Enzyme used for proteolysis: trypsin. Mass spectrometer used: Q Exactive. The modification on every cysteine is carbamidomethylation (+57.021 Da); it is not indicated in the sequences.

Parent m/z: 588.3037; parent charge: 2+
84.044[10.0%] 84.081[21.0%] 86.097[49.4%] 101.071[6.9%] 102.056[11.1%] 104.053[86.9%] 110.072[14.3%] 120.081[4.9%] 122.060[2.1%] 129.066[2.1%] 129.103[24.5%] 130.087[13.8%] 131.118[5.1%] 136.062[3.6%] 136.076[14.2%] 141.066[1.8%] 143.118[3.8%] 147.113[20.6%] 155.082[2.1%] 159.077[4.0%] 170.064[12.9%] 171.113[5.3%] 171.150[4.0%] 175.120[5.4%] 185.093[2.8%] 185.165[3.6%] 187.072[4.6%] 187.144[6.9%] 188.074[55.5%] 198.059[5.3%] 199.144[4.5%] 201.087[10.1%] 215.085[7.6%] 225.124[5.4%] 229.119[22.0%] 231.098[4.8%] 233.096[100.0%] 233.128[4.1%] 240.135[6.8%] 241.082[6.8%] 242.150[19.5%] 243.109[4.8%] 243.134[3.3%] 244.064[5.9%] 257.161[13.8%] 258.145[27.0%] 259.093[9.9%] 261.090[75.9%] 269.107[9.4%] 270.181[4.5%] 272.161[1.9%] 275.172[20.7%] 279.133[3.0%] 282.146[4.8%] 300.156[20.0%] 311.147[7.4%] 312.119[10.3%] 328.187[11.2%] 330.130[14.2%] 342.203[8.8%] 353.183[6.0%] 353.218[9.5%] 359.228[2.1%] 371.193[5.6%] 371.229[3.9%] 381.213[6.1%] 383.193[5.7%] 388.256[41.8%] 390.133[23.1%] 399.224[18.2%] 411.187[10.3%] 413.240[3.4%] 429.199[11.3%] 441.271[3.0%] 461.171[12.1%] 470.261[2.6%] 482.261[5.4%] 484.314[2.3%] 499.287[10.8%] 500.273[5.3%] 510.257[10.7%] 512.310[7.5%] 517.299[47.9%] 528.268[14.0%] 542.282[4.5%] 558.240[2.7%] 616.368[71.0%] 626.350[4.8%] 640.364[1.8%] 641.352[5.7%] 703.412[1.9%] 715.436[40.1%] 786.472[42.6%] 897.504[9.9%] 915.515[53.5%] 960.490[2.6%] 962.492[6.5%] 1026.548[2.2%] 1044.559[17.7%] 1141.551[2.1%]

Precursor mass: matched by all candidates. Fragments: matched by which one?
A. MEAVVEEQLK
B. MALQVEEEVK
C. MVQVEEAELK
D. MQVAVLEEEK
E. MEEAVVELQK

E
Matched b and y ions per candidate: 6 for A, 2 for B, 2 for C, 2 for D and 12 for E.

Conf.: 99%
Assigned peaks: 233.096 a2+ | 104.053 imm. M | 261.090 b2+ | 616.368 y5+ | 915.515 y8+ | 86.097 imm. L/I | 517.299 y4+ | 786.472 y7+ | 388.256 y3+ | 715.436 y6+ | 258.145 y2-NH3+ | 129.103 y1-H2O+ | 390.133 b3+ | 229.119 internal VE | 84.081 imm. K-NH3 | 275.172 y2+ | 147.113 y1+ | 300.156 internal EAV | 242.150 internal LQ | 399.224 internal EAVV | 1044.559 y9+ | 330.130 internal EEA | 130.087 y1-NH3+ | 257.161 y2-H2O+ | 461.171 b4+ | 429.199 internal EEAV | 328.187 internal VVE | 102.056 imm. E | 499.287 y4-H2O+ | 312.119 internal EEA-H2O | 201.087 internal EA | 84.044 imm. E-H2O | 897.504 y8-H2O+ | 259.093 internal EE | 342.203 internal VEL | 101.071 imm. Q | 241.082 internal EE-H2O | 353.183 internal ELQ-H2O | 371.193 internal ELQ | 225.124 internal EL-H2O | 500.273 y4-NH3+ | 171.113 internal AV | 282.146 internal EAV-H2O | 231.098 internal EE-CO | 270.181 internal AVV | 199.144 internal VV | 171.150 internal VV-CO | 371.229 y3-NH3+ | 143.118 internal AV-CO | 243.134 internal EL | 441.271 internal VVEL | 470.261 internal VELQ | 1026.548 y9-H2O+